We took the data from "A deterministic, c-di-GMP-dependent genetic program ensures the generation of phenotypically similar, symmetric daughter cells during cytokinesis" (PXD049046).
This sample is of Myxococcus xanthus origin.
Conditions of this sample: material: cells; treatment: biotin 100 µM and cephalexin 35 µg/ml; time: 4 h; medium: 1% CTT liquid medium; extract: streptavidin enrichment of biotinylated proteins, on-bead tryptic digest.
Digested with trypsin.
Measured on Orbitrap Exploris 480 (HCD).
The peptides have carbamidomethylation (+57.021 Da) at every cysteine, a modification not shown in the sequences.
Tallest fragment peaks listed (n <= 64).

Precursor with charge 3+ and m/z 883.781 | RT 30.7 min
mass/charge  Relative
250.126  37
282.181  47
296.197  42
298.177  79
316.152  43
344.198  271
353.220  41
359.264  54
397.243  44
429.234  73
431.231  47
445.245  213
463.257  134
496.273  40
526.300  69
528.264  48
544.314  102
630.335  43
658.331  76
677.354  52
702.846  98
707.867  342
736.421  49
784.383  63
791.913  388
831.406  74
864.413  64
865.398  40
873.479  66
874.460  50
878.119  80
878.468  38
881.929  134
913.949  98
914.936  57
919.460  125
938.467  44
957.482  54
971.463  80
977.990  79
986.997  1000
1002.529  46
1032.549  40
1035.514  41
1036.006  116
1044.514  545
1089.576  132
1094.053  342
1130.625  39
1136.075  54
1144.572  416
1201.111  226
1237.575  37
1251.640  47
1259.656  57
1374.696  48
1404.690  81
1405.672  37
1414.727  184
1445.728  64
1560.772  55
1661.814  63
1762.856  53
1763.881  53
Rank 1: FTITVDPLTTDADEKEHTFELVK, weak, 50%; else FTLTVDPLTTDADEKEHTFELVK, weak, 50%
Measured neutral mass: 2648.321 Da
Assignments (first sequence): {"986.997": "y17^2+", "1044.514": "y18^2+", "1144.572": "y20^2+", "1094.053": "y19^2+", "344.198": "b3-18", "1201.111": "y21^2+", "445.245": "b4-18", "463.257": "b4", "881.929": "y15^2+", "1089.576": "b10", "1036.006": "y18-17^2+", "544.314": "b5-18", "878.119": "p-17^3+", "977.990": "y17-18^2+", "831.406": "y14^2+", "429.234": "internal-ITVD", "873.479": "y7", "1445.728": "y12", "1661.814": "y14", "1259.656": "y10", "1560.772": "y13", "359.264": "y3", "1762.856": "y15", "677.354": "b6", "736.421": "y6", "1374.696": "y11", "528.264": "internal-PLTTD", "1251.640": "y22^2+", "1002.529": "y8", "938.467": "y16^2+", "316.152": "internal-TVD", "630.335": "y10^2+", "1035.514": "y18-18^2+", "1130.625": "y9"}